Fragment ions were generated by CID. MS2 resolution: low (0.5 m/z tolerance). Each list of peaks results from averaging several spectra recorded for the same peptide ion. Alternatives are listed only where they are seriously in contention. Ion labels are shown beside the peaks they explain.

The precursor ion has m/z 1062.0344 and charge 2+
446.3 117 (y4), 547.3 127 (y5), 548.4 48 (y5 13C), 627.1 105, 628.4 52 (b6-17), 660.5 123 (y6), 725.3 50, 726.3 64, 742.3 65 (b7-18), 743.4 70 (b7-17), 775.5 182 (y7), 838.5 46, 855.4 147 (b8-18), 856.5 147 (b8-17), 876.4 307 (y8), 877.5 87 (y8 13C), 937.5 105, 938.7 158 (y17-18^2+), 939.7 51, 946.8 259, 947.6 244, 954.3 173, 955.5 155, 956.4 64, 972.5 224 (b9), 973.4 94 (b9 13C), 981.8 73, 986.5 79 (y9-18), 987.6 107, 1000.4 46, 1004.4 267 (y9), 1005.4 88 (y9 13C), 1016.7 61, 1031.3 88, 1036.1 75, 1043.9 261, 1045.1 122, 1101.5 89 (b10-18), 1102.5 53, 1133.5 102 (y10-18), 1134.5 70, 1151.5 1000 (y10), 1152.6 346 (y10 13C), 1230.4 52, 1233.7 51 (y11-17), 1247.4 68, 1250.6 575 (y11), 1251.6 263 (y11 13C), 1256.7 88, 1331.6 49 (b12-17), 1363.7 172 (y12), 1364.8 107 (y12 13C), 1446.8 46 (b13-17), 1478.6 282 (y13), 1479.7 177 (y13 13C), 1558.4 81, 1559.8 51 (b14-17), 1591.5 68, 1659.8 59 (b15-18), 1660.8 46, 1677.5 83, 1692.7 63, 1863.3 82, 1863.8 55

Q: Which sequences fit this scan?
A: TQSNTLDIVFQTDLTGQNK, high

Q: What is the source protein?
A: Complement C1s subcomponent (C1s, Q6P6T1), residues 263 to 281.

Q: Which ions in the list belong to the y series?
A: y4, y5, y6, y7, y8, y9, y10, y11, y12 and y13.

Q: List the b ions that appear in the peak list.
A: b9.